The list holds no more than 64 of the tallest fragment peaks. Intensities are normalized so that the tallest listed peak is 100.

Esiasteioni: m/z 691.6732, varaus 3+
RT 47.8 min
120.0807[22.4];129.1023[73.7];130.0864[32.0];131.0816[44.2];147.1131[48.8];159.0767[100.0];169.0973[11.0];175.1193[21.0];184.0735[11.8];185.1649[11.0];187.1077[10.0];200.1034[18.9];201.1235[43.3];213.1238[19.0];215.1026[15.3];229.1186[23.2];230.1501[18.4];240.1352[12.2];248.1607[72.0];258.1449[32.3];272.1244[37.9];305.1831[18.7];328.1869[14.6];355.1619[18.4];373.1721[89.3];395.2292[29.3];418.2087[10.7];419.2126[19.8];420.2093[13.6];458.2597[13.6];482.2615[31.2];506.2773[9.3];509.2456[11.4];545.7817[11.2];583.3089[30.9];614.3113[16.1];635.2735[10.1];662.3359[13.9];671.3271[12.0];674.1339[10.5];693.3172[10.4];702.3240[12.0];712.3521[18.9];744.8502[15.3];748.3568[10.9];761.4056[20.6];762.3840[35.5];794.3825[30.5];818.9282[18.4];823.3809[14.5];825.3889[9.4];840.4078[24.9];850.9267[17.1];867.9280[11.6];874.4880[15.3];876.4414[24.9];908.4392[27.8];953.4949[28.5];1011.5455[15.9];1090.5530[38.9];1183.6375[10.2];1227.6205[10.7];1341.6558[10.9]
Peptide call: TGVDIVM[Oxidation]NHHLQETSFTK, probability 99%
Modified residues: oxidation on M7 | Monoisotopic mass: 2071.9997 Da | Cleavages seen: 16 of 17 | Protein: Translationally-controlled tumor protein (TPT1, P13693) | Species: Homo sapiens | Order not shown by the fragments: T1-G2
Identified fragments:
- 120.08: immonium F
- 129.10: y(1)-H2O
- 130.09: y(1)-NH3
- 131.08: a(2)
- 147.11: y(1)
- 159.08: b(2)
- 187.11: int. VD-CO
- 201.12: int. DI-CO
- 215.10: int. VD
- 229.12: int. DI
- 230.15: a(3)
- 240.14: b(3)-H2O
- 248.16: y(2)
- 258.14: b(3)
- 272.12: int. GVD
- 328.19: int. VDI
- 355.16: b(4)-H2O
- 373.17: b(4)
- 395.23: y(3)
- 482.26: y(4)
- 545.78: y(9)++
- 583.31: y(5)
- 614.31: y(10)++
- 671.33: y(11)++
- 712.35: y(6)
- 744.85: y(12)++
- 762.38: y(13)-CH4SO++
- 794.38: y(13)++
- 818.93: y(14)-CH4SO++
- 823.38: y(7)-NH3
- 840.41: y(7)
- 850.93: y(14)++
- 876.44: y(15)-CH4SO++
- 908.44: y(15)++
- 953.49: y(8)
- 1090.55: y(9)
- 1227.62: y(10)
- 1341.66: y(11)

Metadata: Organism: Homo sapiens. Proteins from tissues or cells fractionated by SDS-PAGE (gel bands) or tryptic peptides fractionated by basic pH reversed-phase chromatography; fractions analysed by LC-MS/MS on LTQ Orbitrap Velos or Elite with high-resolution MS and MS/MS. Recorded for this sample: clinical group: histologically normal; time: fetal; material: liver; extract: basic reversed-phase peptide fractionation; method: basic reversed-phase fractionation, LTQ Orbitrap Elite; fraction: 12. Note that fragmentation was by HCD.